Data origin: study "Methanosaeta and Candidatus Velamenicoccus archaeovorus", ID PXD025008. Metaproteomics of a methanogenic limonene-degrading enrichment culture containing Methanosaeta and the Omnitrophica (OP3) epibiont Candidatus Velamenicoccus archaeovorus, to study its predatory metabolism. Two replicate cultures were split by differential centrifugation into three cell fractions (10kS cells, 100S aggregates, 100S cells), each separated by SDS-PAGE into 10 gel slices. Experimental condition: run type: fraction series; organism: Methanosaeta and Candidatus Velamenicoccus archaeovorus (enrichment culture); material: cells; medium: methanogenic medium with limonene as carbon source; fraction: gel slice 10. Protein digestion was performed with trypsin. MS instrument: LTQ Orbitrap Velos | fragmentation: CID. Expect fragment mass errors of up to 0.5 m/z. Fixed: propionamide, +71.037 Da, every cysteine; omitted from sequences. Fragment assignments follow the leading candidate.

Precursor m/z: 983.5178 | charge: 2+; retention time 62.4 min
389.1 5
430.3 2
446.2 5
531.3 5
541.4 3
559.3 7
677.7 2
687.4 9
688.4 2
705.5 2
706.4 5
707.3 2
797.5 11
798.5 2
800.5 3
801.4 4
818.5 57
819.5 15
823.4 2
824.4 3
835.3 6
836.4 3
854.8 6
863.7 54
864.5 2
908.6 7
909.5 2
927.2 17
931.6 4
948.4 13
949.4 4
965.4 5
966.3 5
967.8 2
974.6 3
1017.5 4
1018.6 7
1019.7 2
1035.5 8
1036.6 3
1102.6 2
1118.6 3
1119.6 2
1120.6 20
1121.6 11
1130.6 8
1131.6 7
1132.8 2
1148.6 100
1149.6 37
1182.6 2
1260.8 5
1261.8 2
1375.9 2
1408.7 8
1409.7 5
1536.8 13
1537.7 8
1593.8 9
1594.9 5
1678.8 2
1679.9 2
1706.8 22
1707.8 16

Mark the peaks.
[(430.3, "y4"), (818.5, "y7 +PYQ"), (931.6, "y8 +I"), (1018.6, "y9 +S"), (1260.8, "y11 +EI"), (863.7, "y15(2+)"), (706.4, "b6"), (835.3, "b7 +E"), (948.4, "b8 +I"), (1035.5, "b9 +S"), (1148.6, "b10 +I"), (1408.7, "b12 +PY"), (1536.8, "b13 +Q"), (1593.8, "b14 +G"), (797.5, "b14(2+)"), (1706.8, "b15 +I"), (541.4, "y5-NH3"), (800.5, "y7-H2O"), (801.4, "y7-NH3"), (1017.5, "b9-H2O"), (1130.6, "b10-H2O"), (1120.6, "a10"), (1678.8, "a15"), (974.6, "precursor-H2O(2+)"), (707.3, "b6+i"), (819.5, "y7+i"), (836.4, "b7+i"), (949.4, "b8+i"), (1019.7, "y9+i"), (1036.6, "b9+i"), (1149.6, "b10+i"), (1261.8, "y11+i"), (1409.7, "b12+i"), (1537.7, "b13+i"), (1594.9, "b14+i"), (1707.8, "b15+i")]

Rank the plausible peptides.
[Gln->pyro-Glu]-QEPPRDEISIPYQGIKI
Estimated confidence: 0.99
Could also be: n/a

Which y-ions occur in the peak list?
y4, y7, y8, y9, y11 and y15.

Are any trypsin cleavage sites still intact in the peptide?
2 (after R5 and K16).